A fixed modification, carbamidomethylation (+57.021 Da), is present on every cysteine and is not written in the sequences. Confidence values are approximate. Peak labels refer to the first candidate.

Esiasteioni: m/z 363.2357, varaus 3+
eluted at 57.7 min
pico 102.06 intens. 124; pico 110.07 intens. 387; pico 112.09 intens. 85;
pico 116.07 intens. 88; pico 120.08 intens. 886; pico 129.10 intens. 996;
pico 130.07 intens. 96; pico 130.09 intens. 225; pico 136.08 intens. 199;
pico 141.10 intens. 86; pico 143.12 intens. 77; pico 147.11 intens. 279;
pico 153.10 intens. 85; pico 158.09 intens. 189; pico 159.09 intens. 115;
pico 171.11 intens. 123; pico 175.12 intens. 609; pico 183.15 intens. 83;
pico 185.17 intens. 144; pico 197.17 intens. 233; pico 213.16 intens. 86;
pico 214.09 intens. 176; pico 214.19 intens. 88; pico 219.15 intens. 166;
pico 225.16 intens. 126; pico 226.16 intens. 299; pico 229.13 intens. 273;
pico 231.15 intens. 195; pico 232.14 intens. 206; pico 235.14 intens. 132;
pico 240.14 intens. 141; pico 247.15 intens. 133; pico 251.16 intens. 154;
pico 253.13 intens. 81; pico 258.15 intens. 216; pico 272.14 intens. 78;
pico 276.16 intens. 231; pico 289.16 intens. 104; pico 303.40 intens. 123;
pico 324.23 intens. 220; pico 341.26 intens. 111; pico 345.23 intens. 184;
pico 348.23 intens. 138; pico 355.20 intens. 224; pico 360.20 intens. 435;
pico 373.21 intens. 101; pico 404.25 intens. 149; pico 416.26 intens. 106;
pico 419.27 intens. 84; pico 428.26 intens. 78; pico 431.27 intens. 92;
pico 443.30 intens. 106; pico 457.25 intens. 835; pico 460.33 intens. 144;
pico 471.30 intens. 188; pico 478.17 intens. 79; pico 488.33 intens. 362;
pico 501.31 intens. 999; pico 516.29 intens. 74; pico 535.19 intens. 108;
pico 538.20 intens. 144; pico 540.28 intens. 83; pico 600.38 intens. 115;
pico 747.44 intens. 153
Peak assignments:
ion	m/z
y1 +K	147.11
y2 +E	276.16
y3 +K	404.25
y4 +P	501.31
y4 2+	251.16
y5 +V	600.38
y6 +F	747.44
b3 +KIV	341.26
b4 +F	488.33
b8 2+	471.30
y1-H2O	129.10
y1-NH3	130.09
y2-H2O	258.15
b2-NH3	225.16
b3-NH3	324.23
a2	214.19
a4	460.33
internal PKE	355.20
immonium E	102.06
immonium F	120.08
Peptide call: KIVFVPKEK [99%]
Formula: C53H90N12O12
Monoisotopic mass: 1086.6801 Da
Error: +4.7 ppm
Matched intensity: 45%
Bond coverage: 6 of 8
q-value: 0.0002
Organism: Drosophila melanogaster
Residues the ladder does not order: K1-V3

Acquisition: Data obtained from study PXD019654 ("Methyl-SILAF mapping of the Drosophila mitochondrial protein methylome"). Organism of origin: Drosophila melanogaster. Cleavage enzyme: trypsin. Note that fragmentation was by HCD.